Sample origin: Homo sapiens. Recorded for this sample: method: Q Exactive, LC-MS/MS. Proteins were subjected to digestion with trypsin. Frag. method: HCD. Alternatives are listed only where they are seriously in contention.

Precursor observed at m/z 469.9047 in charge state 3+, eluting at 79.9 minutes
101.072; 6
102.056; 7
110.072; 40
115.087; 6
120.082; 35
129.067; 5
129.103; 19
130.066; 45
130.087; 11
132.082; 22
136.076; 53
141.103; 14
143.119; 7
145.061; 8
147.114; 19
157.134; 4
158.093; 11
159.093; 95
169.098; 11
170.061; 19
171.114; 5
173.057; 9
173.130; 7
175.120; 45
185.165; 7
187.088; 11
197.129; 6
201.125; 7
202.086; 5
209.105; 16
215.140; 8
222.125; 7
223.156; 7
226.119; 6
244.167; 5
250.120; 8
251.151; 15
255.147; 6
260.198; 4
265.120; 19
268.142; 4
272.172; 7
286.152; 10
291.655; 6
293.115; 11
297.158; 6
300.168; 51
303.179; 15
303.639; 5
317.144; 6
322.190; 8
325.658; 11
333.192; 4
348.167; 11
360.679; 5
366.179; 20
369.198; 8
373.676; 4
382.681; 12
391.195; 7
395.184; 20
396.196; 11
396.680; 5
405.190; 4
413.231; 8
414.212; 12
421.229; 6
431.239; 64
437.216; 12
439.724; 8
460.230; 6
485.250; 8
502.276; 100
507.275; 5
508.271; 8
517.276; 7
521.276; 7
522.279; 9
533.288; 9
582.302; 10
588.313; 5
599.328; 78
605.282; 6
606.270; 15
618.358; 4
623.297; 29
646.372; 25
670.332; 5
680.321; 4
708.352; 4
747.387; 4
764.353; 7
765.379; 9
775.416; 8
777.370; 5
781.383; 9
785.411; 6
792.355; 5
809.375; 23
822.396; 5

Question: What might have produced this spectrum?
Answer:
1. WAHLDWPAQQR (confidence 0.99)

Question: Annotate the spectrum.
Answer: 502.276 is y4 | 159.093 is Imm-W | 599.328 is y5 | 431.239 is y3 | 300.168 is y5^2 | 175.120 is y1 | 110.072 is Imm-H | 623.297 is b5 | 809.375 is b6 | 366.179 is int HLD | 395.184 is b3 | 209.105 is int AH | 303.179 is y2 | 251.151 is int HL | 141.103 is int PA-28 | 414.212 is y3-17 | 437.216 is int AHLD | 158.093 is y1-17 | 169.098 is int PA | 286.152 is y2-17 | 582.302 is y5-17 | 781.383 is a6 | 413.231 is y3-18 | 485.250 is y4-17 | 508.271 is b4 | 322.190 is int AHL | 223.156 is int HL-28 | 291.655 is y5-17^2 | 101.072 is Imm-Q | 605.282 is b5-18 | 785.411 is y6 | 297.158 is int PAQ | 405.190 is b6^2